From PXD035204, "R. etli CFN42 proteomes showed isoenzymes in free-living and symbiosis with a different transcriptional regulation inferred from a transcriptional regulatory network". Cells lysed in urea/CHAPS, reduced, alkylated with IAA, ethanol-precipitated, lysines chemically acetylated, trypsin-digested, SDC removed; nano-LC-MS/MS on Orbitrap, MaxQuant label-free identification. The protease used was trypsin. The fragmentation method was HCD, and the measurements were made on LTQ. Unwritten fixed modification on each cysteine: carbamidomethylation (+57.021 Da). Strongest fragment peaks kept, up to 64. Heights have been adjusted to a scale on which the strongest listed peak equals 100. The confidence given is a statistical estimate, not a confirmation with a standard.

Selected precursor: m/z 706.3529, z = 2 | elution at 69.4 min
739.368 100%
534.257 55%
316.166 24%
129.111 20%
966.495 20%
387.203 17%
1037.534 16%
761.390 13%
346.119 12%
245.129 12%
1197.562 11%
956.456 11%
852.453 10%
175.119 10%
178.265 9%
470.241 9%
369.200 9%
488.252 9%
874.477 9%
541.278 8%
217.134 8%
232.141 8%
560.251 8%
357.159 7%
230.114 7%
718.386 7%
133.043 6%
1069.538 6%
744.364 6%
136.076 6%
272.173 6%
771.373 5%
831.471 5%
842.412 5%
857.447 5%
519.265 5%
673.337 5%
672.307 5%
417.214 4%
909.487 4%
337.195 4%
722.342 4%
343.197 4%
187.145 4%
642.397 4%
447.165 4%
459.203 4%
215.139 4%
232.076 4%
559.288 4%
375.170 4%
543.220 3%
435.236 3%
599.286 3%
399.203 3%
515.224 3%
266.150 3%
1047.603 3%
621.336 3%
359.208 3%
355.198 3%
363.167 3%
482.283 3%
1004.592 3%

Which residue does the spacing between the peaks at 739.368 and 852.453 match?
The spacing of 113.085 matches leucine or isoleucine (L/I), whose residue mass is 113.084.

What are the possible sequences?
LTCANIPCIHGR 0.99

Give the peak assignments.
imm C(cam) 133.043
y1 175.119
a2 187.145
b2 215.139
y2 232.141
internal CAN 346.119
b3-H2O 357.159
y3 369.200
b3 375.170
internal TCAN 447.165
internal CANI 459.203
y4 482.283
y9++ 519.265
b5-NH3 543.220
b5 560.251
y10++ 599.286
b6 673.337
y6-NH3 722.342
y6 739.368
y7 852.453
y8 966.495
y9 1037.534
y10 1197.562

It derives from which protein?
N-acetylglucosamine kinase (RHE_CH03685, Q2K3Z6), residues 95 to 106.

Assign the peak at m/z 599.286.
m/z 599.286 represents y10++, namely the last 10 residues (CANIPCIHGR), charge 2+.

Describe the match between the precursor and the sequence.
With a calculated m/z of 706.3503, the error comes to +3.7 ppm.

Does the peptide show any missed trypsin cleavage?
None.